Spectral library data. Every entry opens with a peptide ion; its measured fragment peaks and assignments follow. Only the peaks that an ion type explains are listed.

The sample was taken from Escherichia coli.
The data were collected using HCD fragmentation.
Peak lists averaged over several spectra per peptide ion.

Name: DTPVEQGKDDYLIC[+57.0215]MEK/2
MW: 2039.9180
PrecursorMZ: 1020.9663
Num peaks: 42
147.1126 26 y1
169.1333 47 internal PV-CO
189.0866 11 a2
197.1284 40 internal PV
217.0816 7 b2
258.1080 7 internal EQ
258.1443 23 y2-H2O
274.1204 6 internal IC[+57.0215]
276.1549 23 y2
286.1386 4 a3
292.0777 9 internal C[+57.0215]M
296.1237 35 b3-H2O
314.1341 21 b3
326.1706 50 internal PVE
327.1684 6 internal PVE M+1
385.2073 10 a4
407.1951 33 y3
413.2026 19 b4
414.1987 7 internal VEQG
421.1203 13 internal C[+57.0215]ME
454.2284 27 internal PVEQ
524.2342 6 b5-H2O
542.2446 12 b5
567.2258 100 y4
639.3443 6 internal PVEQGK
652.2936 8 b6-H2O
670.3024 20 b6
680.3092 33 y5
793.3931 14 y6
874.3908 17 b15-H2O^2
912.9282 35 y15^2
956.4558 19 y7
1071.4816 12 y8
1085.4740 6 b10
1186.5103 27 y9
1314.6051 10 y10
1361.6274 7 b12
1371.6266 46 y11
1474.7052 7 b13
1482.6589 20 y12-NH3
1499.6826 11 y12
1628.7271 22 y13
Chance of being right: 0.99

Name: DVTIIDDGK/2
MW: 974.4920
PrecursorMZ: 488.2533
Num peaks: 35
72.0815 29 immonium V
74.0607 6 immonium T
84.0814 11 immonium K-NH3
86.0970 48 immonium L/I
88.0399 4 a1
129.1024 16 y1-H2O
130.0864 6 y1-NH3
147.1128 11 y1
173.1286 3 internal VT-CO
183.1129 2 internal VT-H2O
186.1236 3 y2-H2O
187.1078 100 a2
187.1439 29 internal TI-CO
197.1285 4 internal TI-H2O
199.1806 4 internal II-CO
201.1234 4 internal VT
204.1343 22 y2
215.1027 23 b2
215.1387 13 internal TI
227.1755 2 internal II
229.1185 2 internal ID
298.1396 11 b3-H2O
301.1511 2 y3-H2O
316.1501 7 b3
319.1611 16 y3
344.1452 3 internal IDD
401.1676 1 internal IDDG
411.2239 2 b4-H2O
416.1776 2 y4-H2O
434.1880 17 y4
529.2615 2 y5-H2O
547.2723 35 y5
660.3562 11 y6
743.3938 2 y7-H2O
761.4037 26 y7
Chance of being right: 0.99